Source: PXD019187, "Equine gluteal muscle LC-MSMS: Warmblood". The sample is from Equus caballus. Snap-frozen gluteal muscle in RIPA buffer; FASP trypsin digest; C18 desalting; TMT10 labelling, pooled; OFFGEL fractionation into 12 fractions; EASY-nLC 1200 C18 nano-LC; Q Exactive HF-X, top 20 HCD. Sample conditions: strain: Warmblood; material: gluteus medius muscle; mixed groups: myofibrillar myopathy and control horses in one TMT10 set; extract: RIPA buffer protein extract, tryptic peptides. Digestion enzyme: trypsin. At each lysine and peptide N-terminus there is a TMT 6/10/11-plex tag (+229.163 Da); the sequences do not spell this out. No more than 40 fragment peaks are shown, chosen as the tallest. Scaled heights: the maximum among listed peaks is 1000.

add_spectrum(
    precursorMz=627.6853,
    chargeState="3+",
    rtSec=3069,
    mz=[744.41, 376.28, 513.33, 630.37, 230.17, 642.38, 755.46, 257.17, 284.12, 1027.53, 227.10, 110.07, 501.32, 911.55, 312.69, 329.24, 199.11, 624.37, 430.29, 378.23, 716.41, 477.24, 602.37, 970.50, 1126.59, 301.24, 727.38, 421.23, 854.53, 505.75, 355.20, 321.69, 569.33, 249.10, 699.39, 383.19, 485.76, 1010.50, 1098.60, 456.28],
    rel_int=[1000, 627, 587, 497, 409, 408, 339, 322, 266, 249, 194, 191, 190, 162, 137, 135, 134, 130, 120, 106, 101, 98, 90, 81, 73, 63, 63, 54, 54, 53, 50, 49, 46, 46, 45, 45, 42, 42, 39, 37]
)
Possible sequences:
- VTAENPEGVIEHK (99%)
Mods: only the fixed ones
Formula: C77[13C]8H139N19[15N]2O26
Calculated mass: 1880.0409 Da
Matched intensity: 95%
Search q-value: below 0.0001
Protein: Titin (TTN, A0A5F5PKC5)
Protein positions: 1771-1783
Order not fixed by the main ion series: P6-E7
Interpreted peaks: 110.07 [imm H], 199.11 [PE-CO internal], 227.10 [PE internal], 230.17 [intact tag], 257.17 [y2(2+)], 284.12 [PEG internal], 301.24 [a1], 312.69 [y3-H2O(2+)], 321.69 [y3(2+)], 329.24 [b1], 376.28 [y1], 378.23 [y4(2+)], 383.19 [PEGV internal], 430.29 [b2], 456.28 [y6(2+)], 501.32 [b3], 513.33 [y2], 569.33 [y8(2+)], 602.37 [a4], 624.37 [y3-H2O], 630.37 [b4], 642.38 [y3], 716.41 [a5], 727.38 [b5-NH3], 744.41 [b5], 755.46 [y4], 854.53 [y5], 911.55 [y6], 970.50 [b7], 1010.50 [b8-NH3], 1027.53 [b8], 1098.60 [a9], 1126.59 [b9]